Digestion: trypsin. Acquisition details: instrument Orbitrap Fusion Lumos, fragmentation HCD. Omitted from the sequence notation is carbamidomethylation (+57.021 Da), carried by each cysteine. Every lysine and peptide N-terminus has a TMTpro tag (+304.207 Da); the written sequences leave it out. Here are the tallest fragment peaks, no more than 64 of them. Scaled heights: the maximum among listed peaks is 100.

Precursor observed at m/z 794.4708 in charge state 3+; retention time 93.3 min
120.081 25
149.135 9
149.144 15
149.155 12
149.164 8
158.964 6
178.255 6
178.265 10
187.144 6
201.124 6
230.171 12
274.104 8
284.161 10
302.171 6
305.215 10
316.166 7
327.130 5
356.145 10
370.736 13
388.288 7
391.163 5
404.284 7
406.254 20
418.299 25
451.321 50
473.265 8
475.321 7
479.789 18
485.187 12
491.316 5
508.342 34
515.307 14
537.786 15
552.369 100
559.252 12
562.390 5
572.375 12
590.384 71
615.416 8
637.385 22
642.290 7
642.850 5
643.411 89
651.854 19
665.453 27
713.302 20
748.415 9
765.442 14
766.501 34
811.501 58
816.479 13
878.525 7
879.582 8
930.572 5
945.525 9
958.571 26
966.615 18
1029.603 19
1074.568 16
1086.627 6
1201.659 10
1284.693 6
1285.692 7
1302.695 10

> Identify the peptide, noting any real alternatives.
- IGPAPAFAGDTISLTITK (very strong)

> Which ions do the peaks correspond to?
552.37 (y2), 643.41 (b4), 811.50 (b6), 451.32 (y1), 766.50 (y4), 665.45 (y3), 958.57 (b7), 418.30 (b1), 120.08 (imm F), 1029.60 (b8), 966.62 (y6), 572.38 (b3), 559.25 (int PAFAGD), 1201.66 (b10), 305.22 (whole tag), 284.16 (int TIS-H2O), 1302.70 (b11), 945.53 (y16-NH3++), 274.10 (int GDT), 615.42 (a4), 879.58 (y5), 316.17 (int PAF), 1285.69 (b11-H2O 13C), 475.32 (b2), 1284.69 (b11-H2O), 1086.63 (b9), 201.12 (int IS), 302.17 (int TIS), 391.16 (int FAGD), 930.57 (a7)
Likely also present: VSVPEEELDAMLQEGK (3+, m/z 794.77): 491.32 (b2), 508.34 (y2), 590.38 (b3), 637.39 (y3), 765.44 (y4), 816.48 (b5), 878.53 (y5), 1074.57 (b7)